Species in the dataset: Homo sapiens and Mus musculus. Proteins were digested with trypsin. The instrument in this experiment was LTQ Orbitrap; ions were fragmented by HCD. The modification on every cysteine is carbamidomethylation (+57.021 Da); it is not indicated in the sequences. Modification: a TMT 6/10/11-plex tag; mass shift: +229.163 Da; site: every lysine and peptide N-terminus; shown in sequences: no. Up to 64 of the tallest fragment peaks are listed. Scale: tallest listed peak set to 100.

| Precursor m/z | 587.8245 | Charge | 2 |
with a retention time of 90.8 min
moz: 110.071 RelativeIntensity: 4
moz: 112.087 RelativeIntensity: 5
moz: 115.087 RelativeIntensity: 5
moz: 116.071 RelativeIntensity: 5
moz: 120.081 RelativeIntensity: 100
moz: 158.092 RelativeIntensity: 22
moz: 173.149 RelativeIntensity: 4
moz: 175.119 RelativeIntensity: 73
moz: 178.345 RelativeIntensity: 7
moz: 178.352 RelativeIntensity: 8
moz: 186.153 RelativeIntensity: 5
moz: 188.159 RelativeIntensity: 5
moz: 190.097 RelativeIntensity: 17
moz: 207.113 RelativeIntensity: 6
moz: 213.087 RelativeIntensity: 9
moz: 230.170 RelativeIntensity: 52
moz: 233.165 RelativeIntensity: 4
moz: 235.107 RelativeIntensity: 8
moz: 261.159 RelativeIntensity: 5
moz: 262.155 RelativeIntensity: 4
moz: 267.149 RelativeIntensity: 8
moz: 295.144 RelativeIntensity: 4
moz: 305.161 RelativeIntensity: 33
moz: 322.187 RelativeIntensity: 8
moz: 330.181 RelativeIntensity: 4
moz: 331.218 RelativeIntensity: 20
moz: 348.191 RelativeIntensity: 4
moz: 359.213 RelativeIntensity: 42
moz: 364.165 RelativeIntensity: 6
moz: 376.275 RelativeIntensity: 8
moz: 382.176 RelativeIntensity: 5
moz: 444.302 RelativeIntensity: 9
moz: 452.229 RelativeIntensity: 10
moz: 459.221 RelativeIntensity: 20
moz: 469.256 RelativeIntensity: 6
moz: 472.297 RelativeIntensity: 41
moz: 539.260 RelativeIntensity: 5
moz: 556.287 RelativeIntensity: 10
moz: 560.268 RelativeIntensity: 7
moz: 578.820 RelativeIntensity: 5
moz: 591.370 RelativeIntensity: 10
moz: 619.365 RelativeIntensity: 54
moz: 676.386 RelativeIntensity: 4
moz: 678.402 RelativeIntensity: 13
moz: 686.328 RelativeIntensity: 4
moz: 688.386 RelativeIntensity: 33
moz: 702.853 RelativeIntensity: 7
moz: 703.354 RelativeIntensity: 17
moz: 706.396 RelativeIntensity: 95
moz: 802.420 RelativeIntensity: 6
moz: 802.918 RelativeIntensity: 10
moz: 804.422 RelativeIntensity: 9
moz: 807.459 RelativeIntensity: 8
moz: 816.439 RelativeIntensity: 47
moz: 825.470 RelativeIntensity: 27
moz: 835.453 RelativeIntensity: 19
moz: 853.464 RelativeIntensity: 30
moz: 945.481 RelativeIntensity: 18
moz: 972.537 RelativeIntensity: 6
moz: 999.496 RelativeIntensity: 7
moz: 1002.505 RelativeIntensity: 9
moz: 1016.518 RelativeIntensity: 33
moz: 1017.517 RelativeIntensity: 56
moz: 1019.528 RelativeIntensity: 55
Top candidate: ELFSFFR
Reliability: secure
Elemental formula: C55[13C]4H84N11[15N]O13; Explained intensity: 72%
Marked peaks:
moz: 110.071 RelativeIntensity: 4 label: ?
moz: 112.087 RelativeIntensity: 5 label: imm R-NH3
moz: 115.087 RelativeIntensity: 5 label: ?
moz: 116.071 RelativeIntensity: 5 label: ?
moz: 120.081 RelativeIntensity: 100 label: imm F
moz: 158.092 RelativeIntensity: 22 label: y1-NH3
moz: 173.149 RelativeIntensity: 4 label: ?
moz: 175.119 RelativeIntensity: 73 label: y1
moz: 178.345 RelativeIntensity: 7 label: ?
moz: 178.352 RelativeIntensity: 8 label: ?
moz: 186.153 RelativeIntensity: 5 label: ?
moz: 188.159 RelativeIntensity: 5 label: ?
moz: 190.097 RelativeIntensity: 17 label: ?
moz: 207.113 RelativeIntensity: 6 label: internal FS-CO
moz: 213.087 RelativeIntensity: 9 label: ?
moz: 230.170 RelativeIntensity: 52 label: tag ion
moz: 233.165 RelativeIntensity: 4 label: internal LF-CO
moz: 235.107 RelativeIntensity: 8 label: internal FS
moz: 261.159 RelativeIntensity: 5 label: internal LF
moz: 262.155 RelativeIntensity: 4 label: ?
moz: 267.149 RelativeIntensity: 8 label: internal FF-CO
moz: 295.144 RelativeIntensity: 4 label: internal FF
moz: 305.161 RelativeIntensity: 33 label: y2-NH3
moz: 322.187 RelativeIntensity: 8 label: y2
moz: 330.181 RelativeIntensity: 4 label: internal LFS-H2O
moz: 331.218 RelativeIntensity: 20 label: a1
moz: 348.191 RelativeIntensity: 4 label: internal LFS
moz: 359.213 RelativeIntensity: 42 label: b1
moz: 364.165 RelativeIntensity: 6 label: internal FSF-H2O
moz: 376.275 RelativeIntensity: 8 label: ?
moz: 382.176 RelativeIntensity: 5 label: internal FSF
moz: 444.302 RelativeIntensity: 9 label: a2
moz: 452.229 RelativeIntensity: 10 label: y3-NH3
moz: 459.221 RelativeIntensity: 20 label: ?
moz: 469.256 RelativeIntensity: 6 label: y3
moz: 472.297 RelativeIntensity: 41 label: b2
moz: 539.260 RelativeIntensity: 5 label: y4-NH3
moz: 556.287 RelativeIntensity: 10 label: y4
moz: 560.268 RelativeIntensity: 7 label: ?
moz: 578.820 RelativeIntensity: 5 label: precursor-H2O 2+
moz: 591.370 RelativeIntensity: 10 label: a3
moz: 619.365 RelativeIntensity: 54 label: b3
moz: 676.386 RelativeIntensity: 4 label: ?
moz: 678.402 RelativeIntensity: 13 label: a4
moz: 686.328 RelativeIntensity: 4 label: y5-NH3
moz: 688.386 RelativeIntensity: 33 label: b4-H2O
moz: 702.853 RelativeIntensity: 7 label: ?
moz: 703.354 RelativeIntensity: 17 label: y5
moz: 706.396 RelativeIntensity: 95 label: b4
moz: 802.420 RelativeIntensity: 6 label: ?
moz: 802.918 RelativeIntensity: 10 label: ?
moz: 804.422 RelativeIntensity: 9 label: ?
moz: 807.459 RelativeIntensity: 8 label: ?
moz: 816.439 RelativeIntensity: 47 label: y6
moz: 825.470 RelativeIntensity: 27 label: a5
moz: 835.453 RelativeIntensity: 19 label: b5-H2O
moz: 853.464 RelativeIntensity: 30 label: b5
moz: 945.481 RelativeIntensity: 18 label: ?
moz: 972.537 RelativeIntensity: 6 label: ?
moz: 999.496 RelativeIntensity: 7 label: ?
moz: 1002.505 RelativeIntensity: 9 label: ?
moz: 1016.518 RelativeIntensity: 33 label: ?
moz: 1017.517 RelativeIntensity: 56 label: ?
moz: 1019.528 RelativeIntensity: 55 label: ?